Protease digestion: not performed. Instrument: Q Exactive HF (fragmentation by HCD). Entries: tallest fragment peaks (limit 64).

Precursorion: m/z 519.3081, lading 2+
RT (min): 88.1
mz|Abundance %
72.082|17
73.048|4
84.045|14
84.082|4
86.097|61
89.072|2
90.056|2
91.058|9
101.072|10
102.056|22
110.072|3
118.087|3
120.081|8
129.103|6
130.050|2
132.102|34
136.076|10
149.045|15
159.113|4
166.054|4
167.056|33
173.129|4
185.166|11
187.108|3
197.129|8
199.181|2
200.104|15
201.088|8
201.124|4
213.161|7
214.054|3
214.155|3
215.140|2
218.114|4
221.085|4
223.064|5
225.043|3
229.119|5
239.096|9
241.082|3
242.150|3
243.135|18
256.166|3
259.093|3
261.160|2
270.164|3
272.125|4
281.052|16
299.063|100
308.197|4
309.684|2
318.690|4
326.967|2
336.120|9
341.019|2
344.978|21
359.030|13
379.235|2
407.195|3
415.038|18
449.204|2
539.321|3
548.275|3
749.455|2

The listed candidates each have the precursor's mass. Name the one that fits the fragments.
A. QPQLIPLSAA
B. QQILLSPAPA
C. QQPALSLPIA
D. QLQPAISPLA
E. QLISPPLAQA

E
Ion types: b and y; matched: 1 for A, 2 for B, 1 for C, 2 for D and 5 for E.

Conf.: 95%
Fragment annotation: 90.06 [y1] | 218.11 [y2] | 242.15 [b2] | 539.32 [b5] | 749.46 [b7] | 200.10 [y2-H2O] | 201.09 [y2-NH3] | 272.13 [y3-NH3] | 101.07 [a1] | 214.16 [a2] | 84.05 [Imm-Q-NH3] | 86.10 [Imm-L/I]